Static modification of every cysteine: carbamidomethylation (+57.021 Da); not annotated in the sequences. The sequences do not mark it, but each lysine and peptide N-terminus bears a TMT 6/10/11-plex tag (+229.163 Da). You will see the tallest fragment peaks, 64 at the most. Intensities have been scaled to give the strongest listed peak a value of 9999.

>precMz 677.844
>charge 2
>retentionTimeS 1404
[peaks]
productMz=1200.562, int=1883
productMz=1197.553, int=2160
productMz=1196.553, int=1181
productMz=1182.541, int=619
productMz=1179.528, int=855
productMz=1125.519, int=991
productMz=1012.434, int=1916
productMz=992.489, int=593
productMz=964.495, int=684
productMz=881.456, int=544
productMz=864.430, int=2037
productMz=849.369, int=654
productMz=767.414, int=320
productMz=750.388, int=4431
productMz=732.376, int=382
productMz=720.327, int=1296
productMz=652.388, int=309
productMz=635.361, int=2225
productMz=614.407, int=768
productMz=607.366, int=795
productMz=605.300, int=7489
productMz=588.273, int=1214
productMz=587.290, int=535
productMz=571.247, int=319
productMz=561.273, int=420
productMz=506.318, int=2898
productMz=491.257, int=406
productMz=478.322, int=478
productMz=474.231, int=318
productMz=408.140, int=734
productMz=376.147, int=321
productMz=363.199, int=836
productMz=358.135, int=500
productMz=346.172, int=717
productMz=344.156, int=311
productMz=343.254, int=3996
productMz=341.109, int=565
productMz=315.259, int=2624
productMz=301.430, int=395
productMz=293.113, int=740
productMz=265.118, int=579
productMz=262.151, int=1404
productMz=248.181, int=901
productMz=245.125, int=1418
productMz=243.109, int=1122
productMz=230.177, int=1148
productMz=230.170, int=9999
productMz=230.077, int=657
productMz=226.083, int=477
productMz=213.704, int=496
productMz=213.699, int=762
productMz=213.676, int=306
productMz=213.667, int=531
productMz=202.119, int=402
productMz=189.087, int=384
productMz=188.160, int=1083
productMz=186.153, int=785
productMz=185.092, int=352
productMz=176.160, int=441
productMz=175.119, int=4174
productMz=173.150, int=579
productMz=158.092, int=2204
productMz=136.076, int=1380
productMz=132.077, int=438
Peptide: LYEDNQTSR
Confidence: high, 99%
Alternative assignments: -
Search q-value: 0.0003; Species: Mus musculus; Observed mass: 1353.673 Da; Order not shown by the fragments: none
Matched peaks: 175.119 y1 | 262.151 y2 | 363.199 y3 | 491.257 y4 | 605.300 y5 | 720.327 y6 | 849.369 y7 | 1012.434 y8 | 343.254 b1 | 506.318 b2 | 635.361 b3 | 750.388 b4 | 864.430 b5 | 992.489 b6 | 158.092 y1-NH3 | 245.125 y2-NH3 | 346.172 y3-NH3 | 474.231 y4-NH3 | 587.290 y5-H2O | 588.273 y5-NH3 | 732.376 b4-H2O | 315.259 a1 | 478.322 a2 | 607.366 a3 | 964.495 a6 | 189.087 internal-TS | 230.077 internal-DN | 243.109 internal-NQ | 265.118 internal-YE-CO | 293.113 internal-YE | 344.156 internal-NQT | 358.135 internal-DNQ | 408.140 internal-YED | 136.076 Y immonium | 230.170 intact tag

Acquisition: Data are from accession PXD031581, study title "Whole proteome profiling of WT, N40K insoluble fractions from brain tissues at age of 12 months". This one is from Mus musculus. Digestion was done with trypsin. The peptide ions were fragmented by HCD; the mass spectrometer was Q Exactive HF.